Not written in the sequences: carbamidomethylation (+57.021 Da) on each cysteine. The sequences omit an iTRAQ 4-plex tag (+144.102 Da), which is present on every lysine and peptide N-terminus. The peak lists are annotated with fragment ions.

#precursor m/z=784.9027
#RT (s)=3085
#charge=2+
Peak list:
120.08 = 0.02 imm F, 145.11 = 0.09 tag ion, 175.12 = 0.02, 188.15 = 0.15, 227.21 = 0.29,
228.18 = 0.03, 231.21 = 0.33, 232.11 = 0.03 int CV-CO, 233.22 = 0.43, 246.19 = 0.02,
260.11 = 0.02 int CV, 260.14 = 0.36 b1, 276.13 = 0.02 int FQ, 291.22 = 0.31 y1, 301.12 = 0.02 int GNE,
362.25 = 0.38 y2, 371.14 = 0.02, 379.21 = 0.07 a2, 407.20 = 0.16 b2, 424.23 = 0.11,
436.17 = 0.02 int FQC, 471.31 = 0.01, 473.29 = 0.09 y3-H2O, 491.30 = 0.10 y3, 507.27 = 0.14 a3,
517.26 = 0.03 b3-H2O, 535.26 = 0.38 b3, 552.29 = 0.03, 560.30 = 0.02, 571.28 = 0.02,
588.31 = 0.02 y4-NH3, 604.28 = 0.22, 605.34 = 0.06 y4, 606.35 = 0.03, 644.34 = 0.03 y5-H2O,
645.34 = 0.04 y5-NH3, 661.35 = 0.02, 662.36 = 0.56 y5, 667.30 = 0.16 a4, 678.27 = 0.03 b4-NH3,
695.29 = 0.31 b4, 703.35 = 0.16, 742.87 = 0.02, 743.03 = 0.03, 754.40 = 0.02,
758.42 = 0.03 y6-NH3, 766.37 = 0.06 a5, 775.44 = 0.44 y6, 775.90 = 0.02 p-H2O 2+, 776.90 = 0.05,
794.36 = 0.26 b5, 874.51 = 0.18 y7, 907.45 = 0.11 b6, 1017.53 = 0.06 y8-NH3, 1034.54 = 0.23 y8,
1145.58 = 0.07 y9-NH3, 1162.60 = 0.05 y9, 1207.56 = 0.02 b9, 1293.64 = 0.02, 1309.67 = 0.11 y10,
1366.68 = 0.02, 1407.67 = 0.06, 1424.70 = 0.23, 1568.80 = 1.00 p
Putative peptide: DFQCVIGNEAK, probability 99%
Chemical formula: C62[13C]6H109N17[15N]2O21S | Matched intensity: 72% | Bonds covered: 10 of 10

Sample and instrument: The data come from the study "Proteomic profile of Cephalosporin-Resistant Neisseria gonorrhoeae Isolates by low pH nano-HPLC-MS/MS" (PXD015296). The sample is from Neisseria gonorrhoeae. Conditions of this sample: material: cells; medium: GC agar; time: 20 h growth; extract: whole-cell lysate, tryptic peptides; itraq channels: reference strain ATCC 49226 (114) and three cephalosporin-resistant clinical isolates (115, 116, 117). The protein sample was treated with trypsin for digestion. Measurements were performed with Q Exactive as the instrument.